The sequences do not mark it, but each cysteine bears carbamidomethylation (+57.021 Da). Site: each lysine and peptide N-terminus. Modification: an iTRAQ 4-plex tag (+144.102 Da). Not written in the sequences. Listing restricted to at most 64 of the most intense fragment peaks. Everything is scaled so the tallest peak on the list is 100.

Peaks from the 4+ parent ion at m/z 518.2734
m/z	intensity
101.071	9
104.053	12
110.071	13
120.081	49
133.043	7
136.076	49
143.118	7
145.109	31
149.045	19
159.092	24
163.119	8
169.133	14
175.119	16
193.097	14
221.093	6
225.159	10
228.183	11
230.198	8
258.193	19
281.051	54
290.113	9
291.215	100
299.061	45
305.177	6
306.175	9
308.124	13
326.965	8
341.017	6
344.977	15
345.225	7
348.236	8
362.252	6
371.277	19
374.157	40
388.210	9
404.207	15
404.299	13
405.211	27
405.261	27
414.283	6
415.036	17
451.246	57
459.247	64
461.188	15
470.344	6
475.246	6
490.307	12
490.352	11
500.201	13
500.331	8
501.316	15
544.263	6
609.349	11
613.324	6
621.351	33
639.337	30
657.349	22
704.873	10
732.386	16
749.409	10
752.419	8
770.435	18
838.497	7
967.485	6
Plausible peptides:
1. GWAPTLIGYSMQGLCK (99%)
Chemical formula: C88[13C]6H148N22[15N]2O24S2; Theoretical neutral mass: 2069.0682 Da; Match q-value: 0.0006; Protein match: Solute carrier family 25 member 3 (Slc25a3, Q8VEM8); Species: Mus musculus; Precursor neutral mass: 2069.064 Da; Order taken from the database: G1-W2, P4-T5, I7-Y9, S10-M11, G13-L14
Labelled peaks: 291.22 = y1; 451.25 = y2; 621.35 = y4; 749.41 = y5; 967.49 = y7; 388.21 = b2; 459.25 = b3; 657.35 = b5; 770.44 = b6; 732.39 = y5-NH3; 639.34 = b5-H2O; 752.42 = b6-H2O; 290.11 = int(GYS-H2O); 308.12 = int(GYS); 101.07 = imm(Q); 104.05 = imm(M); 133.04 = imm(C(cam)); 136.08 = imm(Y); 159.09 = imm(W); 145.11 = cleaved tag

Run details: The sample under study is from Mus musculus. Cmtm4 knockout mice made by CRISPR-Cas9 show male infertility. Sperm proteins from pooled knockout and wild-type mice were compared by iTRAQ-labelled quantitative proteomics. Experimental condition: material: sperm; itraq mix: Cmtm4 knockout and wild type. The protease used was trypsin. Instrument used: Q Exactive.